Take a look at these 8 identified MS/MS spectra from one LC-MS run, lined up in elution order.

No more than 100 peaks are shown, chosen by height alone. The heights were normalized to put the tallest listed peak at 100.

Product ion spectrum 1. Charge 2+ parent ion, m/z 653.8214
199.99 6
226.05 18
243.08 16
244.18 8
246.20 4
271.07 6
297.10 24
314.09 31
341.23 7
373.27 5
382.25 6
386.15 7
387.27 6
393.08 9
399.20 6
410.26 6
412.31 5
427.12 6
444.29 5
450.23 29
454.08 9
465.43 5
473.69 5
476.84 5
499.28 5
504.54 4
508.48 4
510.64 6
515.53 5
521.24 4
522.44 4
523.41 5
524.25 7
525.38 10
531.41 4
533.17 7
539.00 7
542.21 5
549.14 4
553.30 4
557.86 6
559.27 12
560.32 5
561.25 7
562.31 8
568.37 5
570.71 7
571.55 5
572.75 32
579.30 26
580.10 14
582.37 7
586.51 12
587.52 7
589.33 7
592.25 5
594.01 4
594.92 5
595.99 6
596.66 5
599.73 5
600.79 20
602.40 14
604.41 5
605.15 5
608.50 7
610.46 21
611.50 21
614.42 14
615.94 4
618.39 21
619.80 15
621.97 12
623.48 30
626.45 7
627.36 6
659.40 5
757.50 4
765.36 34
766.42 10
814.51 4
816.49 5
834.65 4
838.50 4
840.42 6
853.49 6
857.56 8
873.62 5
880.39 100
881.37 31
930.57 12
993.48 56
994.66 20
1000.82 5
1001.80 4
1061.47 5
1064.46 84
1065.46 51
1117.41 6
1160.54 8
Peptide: AK(+43.01)AIDDAEGM(+15.99)VK, probability 90%
Modifications: carbamylation on K2 and oxidation on M10
Chemical formula: C53H91N15O21S
Precursor error: +3.7 ppm
Bonds covered: 10 of 11
Order not fixed by the main ion series: D6-A7
Peak identities:
ion	m/z
b2-NH3	226.05
b2	243.08
y2	246.20
b3-NH3	297.10
b3	314.09
y3	393.08
a4	399.20
b4-NH3	410.26
y4	450.23
b5-H2O	524.25
b5-NH3	525.38
b5	542.21
y5-H2O	561.25
y5-NH3	562.31
y5	579.30
y11^2	618.39
y7	765.36
y7 13C	766.42
b8-NH3	840.42
y8	880.39
y8 13C	881.37
y9	993.48
y9 13C	994.66
b10	1061.47
y10	1064.46
y10 13C	1065.46
b11	1160.54

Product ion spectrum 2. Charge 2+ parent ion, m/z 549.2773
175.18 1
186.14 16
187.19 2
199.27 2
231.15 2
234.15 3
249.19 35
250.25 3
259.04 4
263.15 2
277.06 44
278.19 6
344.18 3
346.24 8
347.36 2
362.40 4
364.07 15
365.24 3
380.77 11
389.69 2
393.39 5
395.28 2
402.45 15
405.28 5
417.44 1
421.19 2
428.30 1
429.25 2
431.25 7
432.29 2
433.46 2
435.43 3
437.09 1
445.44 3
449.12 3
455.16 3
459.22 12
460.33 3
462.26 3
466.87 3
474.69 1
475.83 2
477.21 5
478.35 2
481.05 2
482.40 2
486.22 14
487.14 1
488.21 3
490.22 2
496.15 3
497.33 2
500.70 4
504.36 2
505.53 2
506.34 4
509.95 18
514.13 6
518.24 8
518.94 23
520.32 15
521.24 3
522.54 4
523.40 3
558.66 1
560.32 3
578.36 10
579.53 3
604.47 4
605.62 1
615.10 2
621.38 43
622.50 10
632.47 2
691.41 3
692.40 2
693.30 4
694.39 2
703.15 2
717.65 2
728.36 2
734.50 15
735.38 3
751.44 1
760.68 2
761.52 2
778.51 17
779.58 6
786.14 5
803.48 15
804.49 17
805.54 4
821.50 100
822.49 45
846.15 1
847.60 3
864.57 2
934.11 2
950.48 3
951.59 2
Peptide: FESLTDK(+43.01)SK, probability 90%
Modifications: carbamylation on K7
Chemical formula: C47H76N12O18
Precursor error: -0.0 ppm
Bonds covered: 7 of 8
Order not fixed by the main ion series: S8-K9
Peak identities:
ion	m/z
y2	234.15
a2	249.19
b2	277.06
b3-H2O	346.24
b3	364.07
b3 13C	365.24
y7-H2O^2	402.45
y3	405.28
b4-H2O	459.22
b4-H2O 13C	460.33
b4	477.21
b4 13C	478.35
y4	520.32
y4 13C	521.24
b5-H2O	560.32
b5	578.36
b5 13C	579.53
y5	621.38
y5 13C	622.50
b6	693.30
b6 13C	694.39
y6	734.50
y6 13C	735.38
y7-H2O	803.48
y7-NH3	804.49
y7-NH3 13C	805.54
y7	821.50
y7 13C	822.49
b7	864.57
y8	950.48

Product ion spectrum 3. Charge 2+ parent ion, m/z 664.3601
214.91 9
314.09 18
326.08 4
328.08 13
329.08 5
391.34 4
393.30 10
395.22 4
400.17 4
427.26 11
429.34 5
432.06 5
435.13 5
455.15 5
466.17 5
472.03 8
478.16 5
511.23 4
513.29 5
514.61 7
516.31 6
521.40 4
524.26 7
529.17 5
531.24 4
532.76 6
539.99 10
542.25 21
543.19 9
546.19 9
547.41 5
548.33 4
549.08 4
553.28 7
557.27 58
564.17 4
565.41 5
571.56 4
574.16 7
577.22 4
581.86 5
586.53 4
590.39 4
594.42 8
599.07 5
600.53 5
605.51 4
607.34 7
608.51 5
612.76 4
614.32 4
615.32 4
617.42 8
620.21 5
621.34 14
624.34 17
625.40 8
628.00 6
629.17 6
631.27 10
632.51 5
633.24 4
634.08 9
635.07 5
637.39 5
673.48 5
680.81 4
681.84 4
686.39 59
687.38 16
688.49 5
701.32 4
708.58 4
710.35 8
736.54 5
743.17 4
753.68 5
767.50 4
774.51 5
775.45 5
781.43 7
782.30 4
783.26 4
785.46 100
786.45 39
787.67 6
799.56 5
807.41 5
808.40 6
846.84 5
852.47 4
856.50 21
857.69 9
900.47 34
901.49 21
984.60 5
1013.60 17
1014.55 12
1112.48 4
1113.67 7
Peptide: DVVLDPAANVSAR isolated at M+1, probability 90%
Modifications: none
Chemical formula: C56H95N17O20
Bonds covered: 6 of 12
Order not fixed by the main ion series: D1-V2, P6-A7, N9-R13
Peak identities:
ion	m/z
b2	214.91
b3	314.09
y8^2	393.30
b4	427.26
b5-H2O	524.26
b5	542.25
b5 13C	543.19
y5	546.19
y11^2	557.27
y6	617.42
b6-H2O	621.34
b7	710.35
y8-H2O	767.50
b8	781.43
b8 13C	782.30
y8	785.46
y8 13C	786.45
y9	900.47
y9 13C	901.49
y10	1013.60
y10 13C	1014.55

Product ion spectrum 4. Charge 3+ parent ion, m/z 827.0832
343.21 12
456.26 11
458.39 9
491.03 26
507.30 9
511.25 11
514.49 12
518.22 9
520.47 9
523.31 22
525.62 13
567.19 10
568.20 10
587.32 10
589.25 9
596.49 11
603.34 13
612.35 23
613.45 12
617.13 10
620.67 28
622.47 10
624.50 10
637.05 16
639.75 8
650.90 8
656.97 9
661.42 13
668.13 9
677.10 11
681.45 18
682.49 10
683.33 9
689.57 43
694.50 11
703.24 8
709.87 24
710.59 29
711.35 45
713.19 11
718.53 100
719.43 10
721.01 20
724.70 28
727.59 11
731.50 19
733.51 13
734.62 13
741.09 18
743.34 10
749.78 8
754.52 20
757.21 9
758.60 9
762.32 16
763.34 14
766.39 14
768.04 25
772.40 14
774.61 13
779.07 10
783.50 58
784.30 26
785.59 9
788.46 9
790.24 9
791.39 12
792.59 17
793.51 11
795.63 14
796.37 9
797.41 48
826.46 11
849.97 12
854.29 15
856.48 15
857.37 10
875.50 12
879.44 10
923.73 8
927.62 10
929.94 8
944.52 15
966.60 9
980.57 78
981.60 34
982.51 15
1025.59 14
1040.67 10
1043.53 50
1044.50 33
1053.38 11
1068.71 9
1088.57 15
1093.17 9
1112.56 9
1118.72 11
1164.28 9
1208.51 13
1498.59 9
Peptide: TVEAIEETAVPAASEPEAAPAAEPK isolated at M+1, probability 90%
Modifications: none
Chemical formula: C107H172N26O41
Bonds covered: 6 of 24
Order not fixed by the main ion series: T1-E7, T8-A9, P11-E15, P16-E17, P20-K25
Peak identities:
ion	m/z
y6	612.35
y6 13C	613.45
y15^2	718.53
y8	754.52
y16^2	768.04
b7	772.40
y18^2 or b17-H2O^2	854.29
b9	944.52
y10	980.57
y10 13C	981.60
b10-H2O	1025.59
b10	1043.53
b10 13C	1044.50

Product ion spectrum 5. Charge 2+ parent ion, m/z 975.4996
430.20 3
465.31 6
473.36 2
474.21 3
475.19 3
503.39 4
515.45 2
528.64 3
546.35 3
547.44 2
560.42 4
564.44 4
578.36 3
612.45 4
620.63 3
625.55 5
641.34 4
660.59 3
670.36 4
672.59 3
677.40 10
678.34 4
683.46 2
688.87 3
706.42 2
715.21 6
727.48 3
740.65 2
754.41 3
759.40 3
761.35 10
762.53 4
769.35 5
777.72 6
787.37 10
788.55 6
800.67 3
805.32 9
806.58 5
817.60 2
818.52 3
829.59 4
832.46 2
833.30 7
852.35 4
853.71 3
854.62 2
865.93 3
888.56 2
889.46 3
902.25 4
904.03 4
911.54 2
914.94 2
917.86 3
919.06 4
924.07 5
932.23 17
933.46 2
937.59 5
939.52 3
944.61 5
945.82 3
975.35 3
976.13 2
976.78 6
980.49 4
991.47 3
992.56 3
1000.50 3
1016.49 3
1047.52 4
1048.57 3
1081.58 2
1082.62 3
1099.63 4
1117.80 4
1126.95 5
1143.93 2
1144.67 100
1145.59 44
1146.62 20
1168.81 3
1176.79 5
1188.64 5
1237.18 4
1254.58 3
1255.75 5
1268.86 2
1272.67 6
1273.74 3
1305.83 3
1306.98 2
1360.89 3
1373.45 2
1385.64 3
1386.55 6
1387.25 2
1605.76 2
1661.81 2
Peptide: VSTFELQPGGTAPLSSTEK isolated at M+1, probability 90%
Modifications: none
Chemical formula: C85H137N21O31
Bonds covered: 7 of 18
Order not fixed by the main ion series: V1-T3, F4-L6, P13-K19
Peak identities:
ion	m/z
b5-H2O	546.35
b6	677.40
b6 13C	678.34
y7	761.35
y7 13C	762.53
b7-H2O	787.37
b7	805.32
y8	832.46
b10	1016.49
y11	1047.52
y11 13C	1048.57
b11-H2O	1099.63
y12	1144.67
y12 13C	1145.59
b12	1188.64
y13	1272.67
y13 13C	1273.74
y16	1661.81

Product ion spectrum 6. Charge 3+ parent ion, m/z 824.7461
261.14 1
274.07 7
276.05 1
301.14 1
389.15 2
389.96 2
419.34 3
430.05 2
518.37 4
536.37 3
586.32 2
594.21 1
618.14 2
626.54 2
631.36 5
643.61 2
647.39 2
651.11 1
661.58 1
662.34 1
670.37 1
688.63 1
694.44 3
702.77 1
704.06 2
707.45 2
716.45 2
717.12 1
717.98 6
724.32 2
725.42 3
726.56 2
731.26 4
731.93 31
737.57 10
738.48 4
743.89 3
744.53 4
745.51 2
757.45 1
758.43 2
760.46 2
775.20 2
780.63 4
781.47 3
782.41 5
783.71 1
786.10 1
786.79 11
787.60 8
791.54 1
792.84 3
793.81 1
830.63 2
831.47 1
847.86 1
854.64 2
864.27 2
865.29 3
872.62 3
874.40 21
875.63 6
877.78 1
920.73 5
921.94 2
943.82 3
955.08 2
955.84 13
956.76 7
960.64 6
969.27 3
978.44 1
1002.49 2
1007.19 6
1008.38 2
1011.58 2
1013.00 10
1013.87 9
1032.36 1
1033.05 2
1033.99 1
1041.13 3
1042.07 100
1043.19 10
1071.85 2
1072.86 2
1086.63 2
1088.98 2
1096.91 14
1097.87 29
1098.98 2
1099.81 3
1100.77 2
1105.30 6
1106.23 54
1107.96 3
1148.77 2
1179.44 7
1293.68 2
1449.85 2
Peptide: IFQGDYSSGETVDKAQLIEDVR isolated at M+2, probability 90%; or IFQ(+0.98)GDYSSGETVDKAQLIEDVR isolated at M+1, probability 10%
Either deamidation, or the instrument picked a heavier isotope.
Modifications: none
Chemical formula: C107H168N28O39
Bonds covered: 13 of 21
Order not fixed by the main ion series: I1-F2, Q3-G4, S7-G9, E10-T11, V12-D13, K14-A15, E19-D20
Peak identities, assuming the first:
ion	m/z
y2	274.07
y4	518.37
y9^2	536.37
y5	631.36
y11^2	643.61
b6	724.32
y20^3	737.57
y6	744.53
y6 13C	745.51
y13^2	758.43
y14^2 or y21^3	786.79
y7	872.62
y16^2	874.40
b17^2	920.73
y17^2	955.84
y18^2	1013.00
y20-H2O^2 or y20-NH3^2	1096.91
b21^2	1148.77

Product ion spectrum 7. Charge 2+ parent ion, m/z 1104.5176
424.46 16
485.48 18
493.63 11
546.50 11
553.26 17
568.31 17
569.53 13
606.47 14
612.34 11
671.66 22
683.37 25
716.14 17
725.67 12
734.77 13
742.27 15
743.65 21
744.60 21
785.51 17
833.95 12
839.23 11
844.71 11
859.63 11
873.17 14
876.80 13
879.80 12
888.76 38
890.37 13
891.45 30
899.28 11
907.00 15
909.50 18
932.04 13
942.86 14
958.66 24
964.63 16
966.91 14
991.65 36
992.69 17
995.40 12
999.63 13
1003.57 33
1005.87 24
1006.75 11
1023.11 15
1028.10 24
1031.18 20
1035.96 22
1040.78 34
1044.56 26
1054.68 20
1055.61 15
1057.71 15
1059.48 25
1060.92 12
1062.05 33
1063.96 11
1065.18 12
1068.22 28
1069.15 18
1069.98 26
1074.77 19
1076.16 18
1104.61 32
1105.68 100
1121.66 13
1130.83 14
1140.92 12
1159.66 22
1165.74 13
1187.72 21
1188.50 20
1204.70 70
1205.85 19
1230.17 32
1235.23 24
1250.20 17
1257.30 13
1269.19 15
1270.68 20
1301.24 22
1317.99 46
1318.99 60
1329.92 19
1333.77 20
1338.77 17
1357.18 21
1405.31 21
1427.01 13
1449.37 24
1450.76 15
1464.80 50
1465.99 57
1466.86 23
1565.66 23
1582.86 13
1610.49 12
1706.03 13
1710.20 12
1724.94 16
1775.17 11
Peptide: SDDDPNVFLVNDFEDPLQK isolated at M+1, probability 98%
Modifications: none
Chemical formula: C97H143N23O36
Bonds covered: 7 of 18
Order not fixed by the main ion series: P5-V7, V10-N11, D12-D15, P16-K19
Peak identities:
ion	m/z
y4	485.48
b8	890.37
y8	991.65
y8 13C	992.69
b9	1003.57
y18^2	1060.92
y10	1204.70
y10 13C	1205.85
y11	1317.99
a13	1450.76
y12	1464.80
y15	1775.17

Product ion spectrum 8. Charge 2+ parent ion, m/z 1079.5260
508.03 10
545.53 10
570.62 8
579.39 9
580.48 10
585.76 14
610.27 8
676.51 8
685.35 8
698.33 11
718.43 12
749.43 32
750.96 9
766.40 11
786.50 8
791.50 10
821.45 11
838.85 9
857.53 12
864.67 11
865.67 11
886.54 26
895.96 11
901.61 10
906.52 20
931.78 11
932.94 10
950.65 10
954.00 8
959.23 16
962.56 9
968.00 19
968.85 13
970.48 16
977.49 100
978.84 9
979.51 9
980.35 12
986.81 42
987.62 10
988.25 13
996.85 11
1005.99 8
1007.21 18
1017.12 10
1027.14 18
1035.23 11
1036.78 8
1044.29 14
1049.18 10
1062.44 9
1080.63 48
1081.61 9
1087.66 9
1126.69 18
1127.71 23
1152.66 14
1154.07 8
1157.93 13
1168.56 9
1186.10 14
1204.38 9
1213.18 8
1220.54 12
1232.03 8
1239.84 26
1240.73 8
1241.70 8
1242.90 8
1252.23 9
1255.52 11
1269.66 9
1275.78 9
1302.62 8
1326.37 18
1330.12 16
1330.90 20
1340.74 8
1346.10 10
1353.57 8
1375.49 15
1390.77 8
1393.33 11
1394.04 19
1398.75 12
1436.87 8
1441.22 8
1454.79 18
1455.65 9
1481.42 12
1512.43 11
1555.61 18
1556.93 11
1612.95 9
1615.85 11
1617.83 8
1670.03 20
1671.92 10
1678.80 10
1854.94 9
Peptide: FGPWGGTGGTIFDDGIFTGVR isolated at M+1, probability 99%
Modifications: none
Chemical formula: C100H141N25O29
Bonds covered: 10 of 20
Order not fixed by the main ion series: F1-W4, G6-T7, G15-I16, F17-R21
Peak identities:
ion	m/z
b5	545.53
y5	579.39
b7-H2O	685.35
y7	749.43
y8	864.67
y9-NH3	962.56
y9	979.51
y10	1126.69
y11	1239.84
y11 13C	1240.73
y12	1340.74
b14-H2O	1390.77
y14	1454.79
y14 13C	1455.65
y16	1612.95
y17	1670.03

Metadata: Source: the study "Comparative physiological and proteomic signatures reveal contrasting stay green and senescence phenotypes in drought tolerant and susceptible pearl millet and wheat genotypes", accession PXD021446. The study's record names Triticum aestivum and [Pennisetum] glaucum subsp. monodii. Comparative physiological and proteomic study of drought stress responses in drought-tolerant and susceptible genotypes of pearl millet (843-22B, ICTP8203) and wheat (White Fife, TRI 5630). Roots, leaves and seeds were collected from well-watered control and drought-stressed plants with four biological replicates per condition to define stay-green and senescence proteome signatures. Experimental condition: extract: total protein, SDS-PAGE pre-fractionated, in-gel tryptic digest. The protease used was trypsin. The mass spectrometer used was LTQ Orbitrap Elite, with CID as the fragmentation method. Fragment tolerance: 0.5 m/z.